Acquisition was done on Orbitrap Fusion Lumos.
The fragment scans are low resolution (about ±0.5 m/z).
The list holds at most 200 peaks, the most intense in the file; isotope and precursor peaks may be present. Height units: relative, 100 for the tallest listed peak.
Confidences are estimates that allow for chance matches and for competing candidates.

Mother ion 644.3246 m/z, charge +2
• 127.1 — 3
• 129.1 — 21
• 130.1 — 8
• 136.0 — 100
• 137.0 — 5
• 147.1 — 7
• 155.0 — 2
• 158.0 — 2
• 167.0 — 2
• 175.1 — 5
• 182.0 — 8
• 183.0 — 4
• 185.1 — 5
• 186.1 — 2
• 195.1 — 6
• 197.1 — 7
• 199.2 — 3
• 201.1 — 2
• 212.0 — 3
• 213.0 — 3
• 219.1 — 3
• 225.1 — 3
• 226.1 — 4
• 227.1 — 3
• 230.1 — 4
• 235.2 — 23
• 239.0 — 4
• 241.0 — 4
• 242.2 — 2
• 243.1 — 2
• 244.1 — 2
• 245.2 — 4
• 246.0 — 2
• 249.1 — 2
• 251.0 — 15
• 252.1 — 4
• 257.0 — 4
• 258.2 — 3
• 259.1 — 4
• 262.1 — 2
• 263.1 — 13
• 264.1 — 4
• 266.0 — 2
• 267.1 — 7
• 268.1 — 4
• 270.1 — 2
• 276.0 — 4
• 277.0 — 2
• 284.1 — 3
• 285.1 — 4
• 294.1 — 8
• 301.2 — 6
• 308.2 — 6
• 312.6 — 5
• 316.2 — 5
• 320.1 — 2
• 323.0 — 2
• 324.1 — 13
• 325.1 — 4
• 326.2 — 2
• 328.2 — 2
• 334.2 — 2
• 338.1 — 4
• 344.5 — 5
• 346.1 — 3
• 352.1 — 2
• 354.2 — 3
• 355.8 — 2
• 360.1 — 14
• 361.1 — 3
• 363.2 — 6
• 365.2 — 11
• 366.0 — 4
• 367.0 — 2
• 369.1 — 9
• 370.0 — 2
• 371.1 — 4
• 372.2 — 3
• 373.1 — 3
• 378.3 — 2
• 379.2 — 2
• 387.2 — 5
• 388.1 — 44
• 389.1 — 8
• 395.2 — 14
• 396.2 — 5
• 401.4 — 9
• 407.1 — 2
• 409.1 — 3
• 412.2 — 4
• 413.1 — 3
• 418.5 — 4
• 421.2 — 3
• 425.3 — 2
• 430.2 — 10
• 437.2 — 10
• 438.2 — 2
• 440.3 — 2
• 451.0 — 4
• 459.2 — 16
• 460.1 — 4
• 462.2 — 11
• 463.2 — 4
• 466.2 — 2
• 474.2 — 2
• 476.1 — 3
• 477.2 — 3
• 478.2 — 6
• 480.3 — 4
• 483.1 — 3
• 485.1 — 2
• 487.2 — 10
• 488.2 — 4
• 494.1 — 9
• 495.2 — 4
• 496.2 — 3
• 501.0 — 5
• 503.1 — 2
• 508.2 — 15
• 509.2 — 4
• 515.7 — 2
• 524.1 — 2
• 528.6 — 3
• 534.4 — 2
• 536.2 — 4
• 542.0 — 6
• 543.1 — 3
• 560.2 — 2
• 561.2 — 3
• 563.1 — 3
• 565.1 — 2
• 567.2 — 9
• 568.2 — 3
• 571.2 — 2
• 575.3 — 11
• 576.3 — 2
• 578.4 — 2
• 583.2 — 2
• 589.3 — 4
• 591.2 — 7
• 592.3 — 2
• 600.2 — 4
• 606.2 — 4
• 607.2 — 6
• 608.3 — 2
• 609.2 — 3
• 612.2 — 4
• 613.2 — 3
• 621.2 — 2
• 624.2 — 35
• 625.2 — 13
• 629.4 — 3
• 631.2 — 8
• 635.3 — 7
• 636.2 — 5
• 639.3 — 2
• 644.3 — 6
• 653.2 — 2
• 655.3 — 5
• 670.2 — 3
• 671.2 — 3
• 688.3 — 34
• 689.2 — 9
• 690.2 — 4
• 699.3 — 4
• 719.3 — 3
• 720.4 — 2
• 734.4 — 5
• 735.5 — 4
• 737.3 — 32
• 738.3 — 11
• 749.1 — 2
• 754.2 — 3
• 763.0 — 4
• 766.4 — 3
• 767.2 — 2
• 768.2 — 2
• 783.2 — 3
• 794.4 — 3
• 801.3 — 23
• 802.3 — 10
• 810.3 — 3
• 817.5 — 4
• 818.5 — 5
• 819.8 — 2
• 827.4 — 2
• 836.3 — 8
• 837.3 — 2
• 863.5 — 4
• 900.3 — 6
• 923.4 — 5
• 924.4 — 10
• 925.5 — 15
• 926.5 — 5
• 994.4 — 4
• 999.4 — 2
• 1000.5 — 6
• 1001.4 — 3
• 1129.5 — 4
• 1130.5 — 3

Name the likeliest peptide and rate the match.
(-17.03)-QLYVLGHEAM(+15.99)K 0.99

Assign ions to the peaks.
129.1 is y1-H2O+; 136.0 is immonium Y; 147.1 is y1+; 225.1 is b2+; 294.1 is y2+; 360.1 is a3+; 365.2 is y3+; 371.1 is b3-NH3+; 388.1 is b3+; 389.1 is b3+ iso1; 401.4 is y7++; 459.2 is a4+; 462.2 is b8++; 487.2 is b4+; 488.2 is b4+ iso1; 494.1 is y4+; 495.2 is y4+ iso1; 631.2 is y5+; 639.3 is b6-H2O+; 688.3 is y6+; 689.2 is y6+ iso1; 794.4 is b7+; 801.3 is y7+; 802.3 is y7+ iso1; 923.4 is b8+; 994.4 is b9+

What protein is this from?
Ubiquitin-like modifier-activating enzyme 1 (Uba1, Q5U300), residues 58 to 68.

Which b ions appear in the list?
b2, b3, b4, b7, b8 and b9.

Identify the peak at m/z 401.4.
The ion y7++ accounts for m/z 401.4: the last 7 residues (LGHEAMK), charge 2+.

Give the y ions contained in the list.
y1, y2, y3, y4, y5, y6 and y7.